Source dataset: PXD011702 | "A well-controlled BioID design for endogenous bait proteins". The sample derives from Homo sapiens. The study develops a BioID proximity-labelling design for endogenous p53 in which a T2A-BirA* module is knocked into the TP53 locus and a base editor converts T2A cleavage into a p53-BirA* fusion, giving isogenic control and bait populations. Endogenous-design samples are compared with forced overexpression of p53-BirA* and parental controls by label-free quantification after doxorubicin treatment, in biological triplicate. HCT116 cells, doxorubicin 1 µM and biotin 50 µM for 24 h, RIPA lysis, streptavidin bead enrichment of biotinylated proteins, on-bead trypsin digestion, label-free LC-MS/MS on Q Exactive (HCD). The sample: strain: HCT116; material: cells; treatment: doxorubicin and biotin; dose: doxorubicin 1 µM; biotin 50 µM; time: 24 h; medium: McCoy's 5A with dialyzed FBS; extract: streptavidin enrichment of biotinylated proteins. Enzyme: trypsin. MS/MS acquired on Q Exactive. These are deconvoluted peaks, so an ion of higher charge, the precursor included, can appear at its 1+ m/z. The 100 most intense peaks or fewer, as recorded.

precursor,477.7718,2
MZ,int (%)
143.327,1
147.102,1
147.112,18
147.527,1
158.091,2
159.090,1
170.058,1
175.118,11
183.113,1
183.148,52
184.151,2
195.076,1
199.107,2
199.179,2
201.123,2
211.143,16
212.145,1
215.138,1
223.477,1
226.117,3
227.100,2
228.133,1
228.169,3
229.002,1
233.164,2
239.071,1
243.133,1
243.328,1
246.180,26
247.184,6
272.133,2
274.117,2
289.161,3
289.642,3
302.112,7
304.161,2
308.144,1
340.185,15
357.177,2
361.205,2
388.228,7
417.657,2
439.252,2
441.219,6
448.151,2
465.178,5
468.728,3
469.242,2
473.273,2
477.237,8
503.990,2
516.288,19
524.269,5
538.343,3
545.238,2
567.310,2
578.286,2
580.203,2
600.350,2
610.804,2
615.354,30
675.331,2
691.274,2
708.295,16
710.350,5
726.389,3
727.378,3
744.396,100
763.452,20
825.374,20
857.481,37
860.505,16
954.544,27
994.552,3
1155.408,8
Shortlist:
1. PIEVQVGGR	99%
PTMs: none | Bond coverage: 7 of 8 | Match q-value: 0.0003 | Species: Homo sapiens
What each peak is:
175.118 y1
289.161 y3
388.228 y4
516.288 y5
615.354 y6
744.396 y7
857.481 y8
211.143 b2
340.185 b3
439.252 b4
567.310 b5
158.091 y1-NH3
272.133 y3-NH3
726.389 y7-H2O
183.148 a2
215.138 int(IE-CO)
228.133 int(VQ)
243.133 int(IE)
357.177 int(EVQ)
184.151 a2 isotope
212.145 b2 isotope